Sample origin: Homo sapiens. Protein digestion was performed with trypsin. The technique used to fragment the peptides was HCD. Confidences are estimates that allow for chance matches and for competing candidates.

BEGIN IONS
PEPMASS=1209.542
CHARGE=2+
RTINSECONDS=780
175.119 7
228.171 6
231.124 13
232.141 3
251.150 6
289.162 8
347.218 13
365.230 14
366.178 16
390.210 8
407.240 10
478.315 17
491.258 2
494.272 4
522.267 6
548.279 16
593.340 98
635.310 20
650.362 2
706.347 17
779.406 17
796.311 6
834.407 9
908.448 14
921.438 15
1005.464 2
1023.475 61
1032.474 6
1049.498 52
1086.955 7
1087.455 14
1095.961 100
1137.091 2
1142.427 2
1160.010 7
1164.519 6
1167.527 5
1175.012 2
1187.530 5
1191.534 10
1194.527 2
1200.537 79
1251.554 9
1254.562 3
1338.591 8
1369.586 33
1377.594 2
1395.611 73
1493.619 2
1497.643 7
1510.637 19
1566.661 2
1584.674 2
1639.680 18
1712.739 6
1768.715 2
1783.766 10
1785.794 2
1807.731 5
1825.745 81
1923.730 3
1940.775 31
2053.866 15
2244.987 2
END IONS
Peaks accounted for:
175.119	y1 +R
232.141	y2 +G
289.162	y3 +G
390.210	y4 +T
491.258	y5 +T
548.279	y6 +G
635.310	y7 +S
706.347	y8 +A
834.407	y9 +Q
921.438	y10 +S
1049.498	y11 +Q
1164.519	y12 +D
1251.554	y13 +S
1338.591	y14 +S
1395.611	y15 +G
1510.637	y16 +D
1639.680	y17 +E
1768.715	y18 +E
1825.745	y19 +G
1940.775	y20 +D
2053.866	y21 +L
1095.961	y22(2+) +H
1160.010	y23(2+) +K
228.171	b2 +VK
365.230	b3 +H
478.315	b4 +L
593.340	b5 +D
650.362	b6 +G
779.406	b7 +E
908.448	b8 +E
1023.475	b9 +D
1167.527	b11 +GS
1254.562	b12 +S
1369.586	b13 +D
1497.643	b14 +Q
1584.674	b15 +S
1712.739	b16 +Q
1783.766	b17 +A
1032.474	y11-NH3
1377.594	y15-H2O
1493.619	y16-NH3
1807.731	y19-H2O
1923.730	y20-NH3
1086.955	y22-H2O(2+)
1087.455	y22-NH3(2+)
347.218	b3-H2O
1005.464	b9-H2O
1566.661	b15-H2O
1200.537	prec-H2O(2+)
251.150	int HL
366.178	int HLD
494.272	int KHLD
Sequence: VKHLDGEEDGSSDQSQASGTTGGR
Match confidence: 99%
Alternatives: n/a
Modifications: none
Matched intensity: 94%
Cleavages seen: 23 of 23
Source protein: Melanoma-associated antigen D2 (MAGED2, Q9UNF1)
Position in protein: 180-203